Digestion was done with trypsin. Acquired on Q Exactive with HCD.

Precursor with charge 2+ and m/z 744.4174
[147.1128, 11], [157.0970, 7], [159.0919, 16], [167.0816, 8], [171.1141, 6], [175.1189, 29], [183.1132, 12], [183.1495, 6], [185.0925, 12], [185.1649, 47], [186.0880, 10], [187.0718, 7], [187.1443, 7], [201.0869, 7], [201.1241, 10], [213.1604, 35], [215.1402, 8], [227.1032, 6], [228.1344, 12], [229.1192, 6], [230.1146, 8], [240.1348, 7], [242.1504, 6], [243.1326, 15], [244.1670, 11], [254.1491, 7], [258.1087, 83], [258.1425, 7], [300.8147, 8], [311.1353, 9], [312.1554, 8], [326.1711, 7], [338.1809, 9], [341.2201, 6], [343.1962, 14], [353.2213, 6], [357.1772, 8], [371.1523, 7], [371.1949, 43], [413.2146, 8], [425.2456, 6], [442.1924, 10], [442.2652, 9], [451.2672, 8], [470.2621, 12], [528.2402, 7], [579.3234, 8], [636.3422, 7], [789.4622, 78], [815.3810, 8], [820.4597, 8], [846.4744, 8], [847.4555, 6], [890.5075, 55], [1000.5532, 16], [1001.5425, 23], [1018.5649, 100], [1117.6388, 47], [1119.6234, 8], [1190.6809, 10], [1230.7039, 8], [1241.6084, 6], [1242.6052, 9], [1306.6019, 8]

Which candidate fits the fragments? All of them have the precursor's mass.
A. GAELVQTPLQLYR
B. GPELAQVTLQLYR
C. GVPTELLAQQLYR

Select A (GAELVQTPLQLYR). For the b and y ions, the match counts are 12 for A, 4 for B and 6 for C.

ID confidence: high
Ions assigned: y8 at 1018.5649; b3 at 258.1087; y6 at 789.4622; y7 at 890.5075; internal LV-CO at 185.1649; y9 at 1117.6388; b4 at 371.1949; internal LV at 213.1604; y1 at 175.1189; y8-NH3 at 1001.5425; y8-H2O at 1000.5532; internal EL at 243.1326; a4 at 343.1962; b5 at 470.2621; internal VQ at 228.1344; y2 at 338.1809; a5 at 442.2652; y4 at 579.3234; y3 at 451.2672; a3 at 230.1146; y10 at 1230.7039; internal EL-CO at 215.1402; internal AE at 201.0869; internal LVQ at 341.2201; internal LQ at 242.1504